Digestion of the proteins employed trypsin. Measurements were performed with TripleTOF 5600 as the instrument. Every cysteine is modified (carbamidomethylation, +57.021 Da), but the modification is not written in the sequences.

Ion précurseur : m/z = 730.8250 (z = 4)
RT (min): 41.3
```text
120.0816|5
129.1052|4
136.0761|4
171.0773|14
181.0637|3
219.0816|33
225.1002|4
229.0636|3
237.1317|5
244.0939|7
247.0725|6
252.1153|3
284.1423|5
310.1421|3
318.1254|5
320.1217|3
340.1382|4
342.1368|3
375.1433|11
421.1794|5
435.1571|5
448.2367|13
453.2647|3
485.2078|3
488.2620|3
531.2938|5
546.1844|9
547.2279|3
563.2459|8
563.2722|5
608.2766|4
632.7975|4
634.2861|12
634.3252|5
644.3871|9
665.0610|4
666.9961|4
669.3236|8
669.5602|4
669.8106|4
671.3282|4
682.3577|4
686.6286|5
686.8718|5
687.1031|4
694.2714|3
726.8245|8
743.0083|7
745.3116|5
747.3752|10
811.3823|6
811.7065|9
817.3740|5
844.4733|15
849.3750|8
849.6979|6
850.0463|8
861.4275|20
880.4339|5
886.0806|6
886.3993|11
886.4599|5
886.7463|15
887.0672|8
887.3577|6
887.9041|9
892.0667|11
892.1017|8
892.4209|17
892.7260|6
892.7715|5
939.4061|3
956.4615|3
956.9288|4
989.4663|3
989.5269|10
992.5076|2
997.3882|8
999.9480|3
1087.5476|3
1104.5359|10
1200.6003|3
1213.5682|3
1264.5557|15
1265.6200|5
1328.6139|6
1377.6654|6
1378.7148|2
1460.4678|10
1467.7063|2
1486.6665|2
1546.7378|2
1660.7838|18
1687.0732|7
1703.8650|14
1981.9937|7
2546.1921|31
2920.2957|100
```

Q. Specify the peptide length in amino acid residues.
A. Residues: 24.

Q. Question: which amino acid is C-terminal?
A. Arginine, R.

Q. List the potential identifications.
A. DMQDGFDISHNPWICDKNLADLCR 0.99

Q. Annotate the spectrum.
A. 448.2367 y3 +LCR, 563.2459 y4 +D, 634.2861 y5 +A, 747.3752 y6 +L, 861.4275 y7 +N, 989.5269 y8 +K, 1104.5359 y9 +D, 1264.5557 y10 +C, 632.7975 y10 2+, 1377.6654 y11 +I, 1660.7838 y13 +PW, 887.9041 y14 2+ +N, 956.4615 y15 2+ +H, 999.9480 y16 2+ +S, 743.0083 y18 3+ +DI, 2546.1921 y21 +DGF, 849.3750 y21 3+, 892.0667 y22 3+ +Q, 247.0725 b2 +DM, 318.1254 y2-NH3, 1546.7378 y12-NH3, 1328.6139 y22-H2O 2+, 229.0636 b2-H2O, 219.0816 a2, 320.1217 internal DGF, 120.0816 Imm-F

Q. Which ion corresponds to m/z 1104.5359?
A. m/z 1104.5359: y9, the last 9 residues (DKNLADLCR), charge 1+.

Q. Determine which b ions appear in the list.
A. b2.